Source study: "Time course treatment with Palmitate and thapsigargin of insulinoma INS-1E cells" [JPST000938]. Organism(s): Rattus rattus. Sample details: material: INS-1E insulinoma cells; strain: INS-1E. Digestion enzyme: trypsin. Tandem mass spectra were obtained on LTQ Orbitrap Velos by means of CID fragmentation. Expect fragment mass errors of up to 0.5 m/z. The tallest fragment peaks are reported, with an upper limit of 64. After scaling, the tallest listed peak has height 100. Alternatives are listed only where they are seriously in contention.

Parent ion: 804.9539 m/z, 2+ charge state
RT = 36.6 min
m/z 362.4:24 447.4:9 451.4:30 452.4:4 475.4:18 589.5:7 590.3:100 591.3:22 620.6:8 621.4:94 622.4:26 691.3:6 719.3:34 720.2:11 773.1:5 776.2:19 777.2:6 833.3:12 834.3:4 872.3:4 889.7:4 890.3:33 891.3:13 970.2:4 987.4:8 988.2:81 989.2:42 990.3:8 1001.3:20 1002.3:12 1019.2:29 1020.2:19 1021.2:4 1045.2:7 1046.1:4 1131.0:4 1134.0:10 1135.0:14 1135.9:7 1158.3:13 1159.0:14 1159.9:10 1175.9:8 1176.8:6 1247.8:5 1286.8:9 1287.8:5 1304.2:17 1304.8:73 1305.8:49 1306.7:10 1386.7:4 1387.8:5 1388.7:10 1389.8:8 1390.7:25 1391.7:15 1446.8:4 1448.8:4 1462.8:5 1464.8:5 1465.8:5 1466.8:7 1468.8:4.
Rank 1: [iTRAQ8plex]-GIDEGPDGLK[iTRAQ8plex]
Estimated confidence: 0.99
Molecular formula: C56[13C]14H117N17[15N]2O23 | Calculated monoisotopic mass: 1607.8980 Da | Precursor error: -3.0 ppm | Matched intensity: 55% | Bonds covered: 7 of 9 | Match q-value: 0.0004 | Order not shown by the fragments: P6-D7, G8-L9
Explained peaks:
362.4: b1
447.4: a2
451.4: y1
452.4: y1 isotope
475.4: b2
590.3: b3
591.3: b3 isotope
621.4: y3
622.4: y3 isotope
691.3: a4
719.3: b4
720.2: b4 isotope
776.2: b5
777.2: b5 isotope
833.3: y5
834.3: y5 isotope
872.3: y6-H2O
890.3: y6
891.3: y6 isotope
988.2: b7
989.2: b7 isotope
1247.8: y9